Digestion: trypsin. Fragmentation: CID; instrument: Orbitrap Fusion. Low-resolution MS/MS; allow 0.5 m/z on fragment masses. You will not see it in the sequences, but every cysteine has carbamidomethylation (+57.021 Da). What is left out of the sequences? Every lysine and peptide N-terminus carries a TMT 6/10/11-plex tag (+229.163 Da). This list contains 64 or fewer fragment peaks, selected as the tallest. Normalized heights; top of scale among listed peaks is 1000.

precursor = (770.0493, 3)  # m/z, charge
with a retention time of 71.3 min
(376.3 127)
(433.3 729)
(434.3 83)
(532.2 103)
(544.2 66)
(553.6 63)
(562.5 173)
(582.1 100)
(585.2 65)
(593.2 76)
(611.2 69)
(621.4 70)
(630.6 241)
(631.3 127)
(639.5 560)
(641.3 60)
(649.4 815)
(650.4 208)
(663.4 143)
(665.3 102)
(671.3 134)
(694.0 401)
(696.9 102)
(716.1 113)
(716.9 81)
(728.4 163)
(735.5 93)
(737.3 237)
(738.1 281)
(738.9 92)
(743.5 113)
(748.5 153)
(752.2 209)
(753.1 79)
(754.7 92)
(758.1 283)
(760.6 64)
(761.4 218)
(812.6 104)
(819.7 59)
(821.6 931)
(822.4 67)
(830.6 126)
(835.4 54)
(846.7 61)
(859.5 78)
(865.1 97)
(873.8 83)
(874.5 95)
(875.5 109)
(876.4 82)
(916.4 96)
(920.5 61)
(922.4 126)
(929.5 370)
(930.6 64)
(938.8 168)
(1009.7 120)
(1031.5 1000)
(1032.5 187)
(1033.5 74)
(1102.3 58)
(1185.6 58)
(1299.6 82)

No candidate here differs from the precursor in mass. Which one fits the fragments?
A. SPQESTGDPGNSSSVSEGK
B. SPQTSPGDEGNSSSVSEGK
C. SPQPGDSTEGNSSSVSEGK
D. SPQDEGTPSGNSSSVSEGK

Candidate A: SPQESTGDPGNSSSVSEGK. Match counts for b and y ions: 18 for A, 10 for B, 12 for C and 11 for D.

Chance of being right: 99%
Matched peaks: 376.3 [y1 +K] | 433.3 [y2 +G] | 649.4 [y4 +SE] | 748.5 [y5 +V] | 835.4 [y6 +S] | 922.4 [y7 +S] | 1009.7 [y8 +S] | 639.5 [y11++ +PGN] | 696.9 [y12++ +D] | 819.7 [y15++ +STG] | 671.3 [b4] | 859.5 [b6 +ST] | 916.4 [b7 +G] | 1031.5 [b8 +D] | 1185.6 [b10 +PG] | 593.2 [b10++] | 1299.6 [b11 +N] | 694.0 [b12++ +S] | 737.3 [b13++ +S] | 830.6 [b15++ +SV] | 641.3 [b11-H2O++] | 728.4 [b13-H2O++] | 821.6 [b15-H2O++] | 865.1 [b16-H2O++] | 929.5 [b17-H2O++] | 562.5 [y3 or y9++] | 434.3 [y2 isotope] | 1032.5 [b8 isotope]